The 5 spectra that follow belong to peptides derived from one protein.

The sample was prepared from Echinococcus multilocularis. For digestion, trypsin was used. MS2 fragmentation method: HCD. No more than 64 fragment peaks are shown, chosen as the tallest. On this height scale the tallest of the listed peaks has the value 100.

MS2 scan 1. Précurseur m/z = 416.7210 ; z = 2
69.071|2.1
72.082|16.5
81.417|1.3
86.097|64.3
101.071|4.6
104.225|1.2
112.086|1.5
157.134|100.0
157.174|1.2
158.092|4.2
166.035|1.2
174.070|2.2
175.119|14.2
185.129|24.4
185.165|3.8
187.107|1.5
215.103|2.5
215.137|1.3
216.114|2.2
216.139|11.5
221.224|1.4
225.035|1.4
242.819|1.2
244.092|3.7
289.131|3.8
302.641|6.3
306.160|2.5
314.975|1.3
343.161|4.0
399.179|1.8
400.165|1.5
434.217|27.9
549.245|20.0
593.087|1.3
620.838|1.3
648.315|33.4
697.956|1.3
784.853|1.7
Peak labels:
| m/z | ion |
|---|---|
| 175.119 | y1 |
| 306.160 | y2 |
| 434.217 | y3 |
| 549.245 | y4 |
| 648.315 | y5 |
| 185.129 | b2 |
| 158.092 | y1-NH3 |
| 289.131 | y2-NH3 |
| 157.134 | a2 |
| 187.107 | VD-CO internal |
| 215.103 | VD internal |
| 244.092 | DQ internal |
| 343.161 | VDQ internal |
| 72.082 | imm. V |
| 86.097 | imm. L/I |
| 101.071 | imm. Q |
| 112.086 | imm. R-NH3 |
Candidate peptides:
  AIVDQMR (prob. 99%)

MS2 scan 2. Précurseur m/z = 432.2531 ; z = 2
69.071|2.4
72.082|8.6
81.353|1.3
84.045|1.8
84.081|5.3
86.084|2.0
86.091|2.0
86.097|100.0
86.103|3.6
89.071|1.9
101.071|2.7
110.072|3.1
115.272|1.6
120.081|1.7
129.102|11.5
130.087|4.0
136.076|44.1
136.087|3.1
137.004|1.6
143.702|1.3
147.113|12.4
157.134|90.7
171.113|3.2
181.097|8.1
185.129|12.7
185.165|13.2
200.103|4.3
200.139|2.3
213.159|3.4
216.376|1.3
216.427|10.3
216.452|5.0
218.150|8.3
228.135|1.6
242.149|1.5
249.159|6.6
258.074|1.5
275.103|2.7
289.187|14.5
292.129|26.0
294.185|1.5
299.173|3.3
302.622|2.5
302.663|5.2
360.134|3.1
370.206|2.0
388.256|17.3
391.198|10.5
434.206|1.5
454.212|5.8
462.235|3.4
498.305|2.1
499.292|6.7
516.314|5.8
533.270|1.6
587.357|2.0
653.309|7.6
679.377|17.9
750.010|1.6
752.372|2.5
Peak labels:
| m/z | ion |
|---|---|
| 147.113 | y1 |
| 218.150 | y2 |
| 289.187 | y3 |
| 388.256 | y4 |
| 516.314 | y5 |
| 679.377 | y6 |
| 185.129 | b2 |
| 129.102 | y1-H2O |
| 130.087 | y1-NH3 |
| 200.139 | y2-H2O |
| 499.292 | y5-NH3 |
| 157.134 | a2 |
| 171.113 | VA internal |
| 228.135 | QV internal |
| 242.149 | VAA internal |
| 292.129 | YQ internal |
| 299.173 | QVA internal |
| 370.206 | QVAA internal |
| 391.198 | YQV internal |
| 462.235 | YQVA internal |
| 72.082 | imm. V |
| 84.045 | imm. Q-NH3 |
| 84.081 | imm. K-NH3 |
| 86.097 | imm. L/I |
| 101.071 | imm. Q |
| 136.076 | imm. Y |
Candidate peptides:
  AIYQVAAK (prob. 99%)

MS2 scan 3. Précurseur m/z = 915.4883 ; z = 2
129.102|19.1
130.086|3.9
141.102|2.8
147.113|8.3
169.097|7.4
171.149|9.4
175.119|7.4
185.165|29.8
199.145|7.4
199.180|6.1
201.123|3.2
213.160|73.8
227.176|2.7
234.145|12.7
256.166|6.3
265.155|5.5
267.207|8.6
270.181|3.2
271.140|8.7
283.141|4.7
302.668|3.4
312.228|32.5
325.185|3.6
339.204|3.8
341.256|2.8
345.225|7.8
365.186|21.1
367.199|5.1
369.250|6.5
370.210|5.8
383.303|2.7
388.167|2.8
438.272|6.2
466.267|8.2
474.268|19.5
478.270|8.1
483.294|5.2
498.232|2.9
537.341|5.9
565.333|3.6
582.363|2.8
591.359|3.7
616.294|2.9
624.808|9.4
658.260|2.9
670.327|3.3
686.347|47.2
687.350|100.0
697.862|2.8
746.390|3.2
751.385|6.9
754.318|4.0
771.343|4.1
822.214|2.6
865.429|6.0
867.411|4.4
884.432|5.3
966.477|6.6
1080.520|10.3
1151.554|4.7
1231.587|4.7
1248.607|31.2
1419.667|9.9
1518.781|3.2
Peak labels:
| m/z | ion |
|---|---|
| 147.113 | y1 |
| 234.145 | y2 |
| 365.186 | y3 |
| 478.270 | y4 |
| 591.359 | y5 |
| 751.385 | y6 |
| 865.429 | y7 |
| 966.477 | y8 |
| 1080.520 | y9 |
| 1151.554 | y10 |
| 1248.607 | y11 |
| 624.808 | y11^2 |
| 1419.667 | y13 |
| 213.160 | b2 |
| 312.228 | b3 |
| 582.363 | b6 |
| 129.102 | y1-H2O |
| 130.086 | y1-NH3 |
| 1231.587 | y11-NH3 |
| 616.294 | y11-NH3^2 |
| 565.333 | b6-NH3 |
| 185.165 | a2 |
| 141.102 | PA-CO internal |
| 169.097 | PA internal |
| 171.149 | VV-CO internal |
| 199.145 | VV internal |
| 199.180 | LI-CO internal |
| 227.176 | LI internal |
| 256.166 | VVG internal |
| 271.140 | VGN internal |
| 283.141 | NPA internal |
| 369.250 | LVVG internal |
| 370.210 | VVGN internal |
| 388.167 | NC(+57.02)L internal |
| 498.232 | PANTN internal |
| 658.260 | PANTNC(+57.02) internal |
Candidate peptides:
  VLVVGNPANTNC(+57.02)LIMSK (prob. 99%)

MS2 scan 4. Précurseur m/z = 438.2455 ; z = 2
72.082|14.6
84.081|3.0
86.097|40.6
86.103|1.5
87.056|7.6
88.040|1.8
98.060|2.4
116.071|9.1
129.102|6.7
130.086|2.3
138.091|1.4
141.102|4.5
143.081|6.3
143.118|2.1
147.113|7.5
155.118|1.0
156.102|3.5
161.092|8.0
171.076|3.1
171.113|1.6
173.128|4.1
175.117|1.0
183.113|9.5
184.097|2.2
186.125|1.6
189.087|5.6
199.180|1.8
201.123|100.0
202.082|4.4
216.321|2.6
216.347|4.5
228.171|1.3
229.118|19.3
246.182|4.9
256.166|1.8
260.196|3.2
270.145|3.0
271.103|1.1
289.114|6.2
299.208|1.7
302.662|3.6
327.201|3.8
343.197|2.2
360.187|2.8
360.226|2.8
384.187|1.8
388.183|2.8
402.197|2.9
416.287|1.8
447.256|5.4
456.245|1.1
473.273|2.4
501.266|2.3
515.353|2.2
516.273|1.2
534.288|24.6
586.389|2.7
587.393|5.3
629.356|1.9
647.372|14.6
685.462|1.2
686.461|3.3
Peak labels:
| m/z | ion |
|---|---|
| 147.113 | y1 |
| 246.182 | y2 |
| 360.226 | y3 |
| 447.256 | y4 |
| 534.288 | y5 |
| 647.372 | y6 |
| 229.118 | b2 |
| 129.102 | y1-H2O |
| 130.086 | y1-NH3 |
| 228.171 | y2-H2O |
| 343.197 | y3-NH3 |
| 629.356 | y6-H2O |
| 88.040 | a1 |
| 201.123 | a2 |
| 202.082 | SN internal |
| 271.103 | SSN-H2O internal |
| 289.114 | SSN internal |
| 388.183 | SSNV internal |
| 402.197 | LSSN internal |
| 72.082 | imm. V |
| 84.081 | imm. K-NH3 |
| 86.097 | imm. L/I |
| 87.056 | imm. N |
Candidate peptides:
  DLLSSNVK (prob. 99%)
Probable second peptide in the scan: STVAVGVIK [z=2] - b2 189.087, y2 260.196, y4 416.287, y5 515.353, y6 586.389, y7 685.462

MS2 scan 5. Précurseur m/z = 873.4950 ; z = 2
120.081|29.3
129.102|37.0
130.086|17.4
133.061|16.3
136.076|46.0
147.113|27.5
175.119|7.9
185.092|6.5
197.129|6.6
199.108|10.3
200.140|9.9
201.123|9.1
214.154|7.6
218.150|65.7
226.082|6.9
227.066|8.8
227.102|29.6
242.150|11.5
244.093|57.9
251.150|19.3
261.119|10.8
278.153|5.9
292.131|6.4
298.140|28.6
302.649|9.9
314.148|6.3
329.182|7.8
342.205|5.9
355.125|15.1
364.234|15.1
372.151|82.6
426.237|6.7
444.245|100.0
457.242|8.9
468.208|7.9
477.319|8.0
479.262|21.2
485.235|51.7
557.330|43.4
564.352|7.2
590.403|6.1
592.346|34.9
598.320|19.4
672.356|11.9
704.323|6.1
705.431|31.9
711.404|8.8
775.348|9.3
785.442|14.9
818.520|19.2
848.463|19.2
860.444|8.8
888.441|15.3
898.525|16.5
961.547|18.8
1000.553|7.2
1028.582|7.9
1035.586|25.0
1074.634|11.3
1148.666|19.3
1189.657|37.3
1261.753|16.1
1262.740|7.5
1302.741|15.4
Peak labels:
| m/z | ion |
|---|---|
| 147.113 | y1 |
| 218.150 | y2 |
| 444.245 | y4 |
| 557.330 | y5 |
| 672.356 | y6 |
| 785.442 | y7 |
| 898.525 | y8 |
| 1035.586 | y9 |
| 1148.666 | y10 |
| 1261.753 | y11 |
| 244.093 | b2 |
| 372.151 | b3 |
| 485.235 | b4 |
| 598.320 | b5 |
| 711.404 | b6 |
| 848.463 | b7 |
| 961.547 | b8 |
| 1074.634 | b9 |
| 1189.657 | b10 |
| 1302.741 | b11 |
| 129.102 | y1-H2O |
| 130.086 | y1-NH3 |
| 200.140 | y2-H2O |
| 201.123 | y2-NH3 |
| 329.182 | y3-H2O |
| 426.237 | y4-H2O |
| 226.082 | b2-H2O |
| 227.066 | b2-NH3 |
| 355.125 | b3-NH3 |
| 468.208 | b4-NH3 |
| 457.242 | a4 |
| 199.108 | PE-CO internal |
| 214.154 | QI-CO internal |
| 227.102 | PE internal |
| 242.150 | QI internal |
| 251.150 | LH internal |
| 298.140 | PEA internal |
| 342.205 | LLD internal |
| 364.234 | ILH internal |
| 477.319 | IILH internal |
| 479.262 | HLLD internal |
Candidate peptides:
  DQQIILHLLDIPEAK (prob. 99%)

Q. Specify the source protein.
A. Malate dehydrogenase, cytoplasmic (EmuJ_000417100, A0A068Y451).

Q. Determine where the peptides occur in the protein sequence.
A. DQQIILHLLDIPEAK (33-47), DLLSSNVK (100-107), VLVVGNPANTNCLIMSK (126-142), AIYQVAAK (163-170), AIVDQMR (249-255).

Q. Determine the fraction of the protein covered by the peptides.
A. A total of 55 of 332 residues (17%).